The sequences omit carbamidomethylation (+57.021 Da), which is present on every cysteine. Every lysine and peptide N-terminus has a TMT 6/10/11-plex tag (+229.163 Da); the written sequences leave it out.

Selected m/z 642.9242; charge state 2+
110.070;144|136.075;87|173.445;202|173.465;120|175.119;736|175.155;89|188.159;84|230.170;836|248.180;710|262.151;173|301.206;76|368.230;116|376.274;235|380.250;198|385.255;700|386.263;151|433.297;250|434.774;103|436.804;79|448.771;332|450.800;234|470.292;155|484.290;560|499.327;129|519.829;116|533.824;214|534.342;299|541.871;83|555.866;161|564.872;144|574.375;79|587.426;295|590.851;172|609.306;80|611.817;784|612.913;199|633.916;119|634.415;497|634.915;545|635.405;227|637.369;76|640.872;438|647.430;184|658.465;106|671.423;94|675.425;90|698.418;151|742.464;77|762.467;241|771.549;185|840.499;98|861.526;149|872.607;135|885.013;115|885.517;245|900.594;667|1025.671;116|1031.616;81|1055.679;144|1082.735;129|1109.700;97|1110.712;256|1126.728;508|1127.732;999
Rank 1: KALEPLR
Estimated confidence: very likely
Molecular formula: C53[13C]8H107N13[15N]2O14
Theoretical neutral mass: 1283.8331 Da
Bond coverage: 6 of 6
Ions assigned: intact tag (230.17) | y1 (175.12) | y3 (385.26) | b4 (900.59) | p-NH3 2+ 13C (634.92) | p-NH3 2+ (634.42) | b1 (587.43) | b4 2+ (450.80) | b3 (771.55) | b6 2+ (555.87) | y6 (698.42) | b5 2+ (499.33) | p-H2O 2+ (633.92) | y3-NH3 (368.23) | b2 (658.47)

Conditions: Biological source: Arabidopsis thaliana. Experimental condition: material: seedling. Digestion: trypsin. Acquisition: HCD on Q Exactive.